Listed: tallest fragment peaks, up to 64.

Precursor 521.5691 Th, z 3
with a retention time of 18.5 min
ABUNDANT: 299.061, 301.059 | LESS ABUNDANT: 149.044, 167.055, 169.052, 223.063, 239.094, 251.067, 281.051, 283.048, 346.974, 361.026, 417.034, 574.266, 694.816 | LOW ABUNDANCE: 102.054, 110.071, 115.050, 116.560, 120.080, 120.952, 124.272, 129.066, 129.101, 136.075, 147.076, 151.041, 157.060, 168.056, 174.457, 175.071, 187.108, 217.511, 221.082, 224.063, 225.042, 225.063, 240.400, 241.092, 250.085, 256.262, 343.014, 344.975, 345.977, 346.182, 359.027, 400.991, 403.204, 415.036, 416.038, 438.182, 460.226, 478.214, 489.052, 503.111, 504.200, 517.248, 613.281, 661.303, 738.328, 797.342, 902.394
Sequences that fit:
- SSYSRFSSSGGGGGGGR (0.99)
Molecular formula: C62H95N23O25
Theoretical neutral mass: 1561.6869 Da
Mass error: -0.9 ppm
Backbone bonds with an ion: 9 of 16
Source protein: Keratin, type I cytoskeletal 9 (KRT9, P35527)
Residues: 30-46
Stretches of unproven order: S4-S8, G14-R17
Marked peaks: 120.080 Imm-F, 136.075 Imm-Y, 147.076 a2+, 157.060 b2-H2O+, 175.071 b2+, 346.182 y4+, 403.204 y5+, 460.226 y6+, 517.248 y7+, 574.266 y8+, 613.281 y14++, 661.303 y9+, 694.816 y15++, 738.328 y16++, 902.394 b8+

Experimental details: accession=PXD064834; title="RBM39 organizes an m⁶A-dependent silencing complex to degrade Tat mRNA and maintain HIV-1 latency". The analysed material came from Homo sapiens. RNA pull-down with biotinylated probes on streptavidin agarose from J-Lat 10.6 lysates; SDS-PAGE with silver staining; gel bands excised and digested in-gel; LC-MS/MS on an Orbitrap Fusion Lumos. Conditions of this sample: strain: J-Lat 10.6 (latently HIV-1-infected Jurkat); material: cell lysate; extract: RNA pull-down eluate. Protease: trypsin. Instrument used: Orbitrap Fusion Lumos. Fragmentation used: HCD.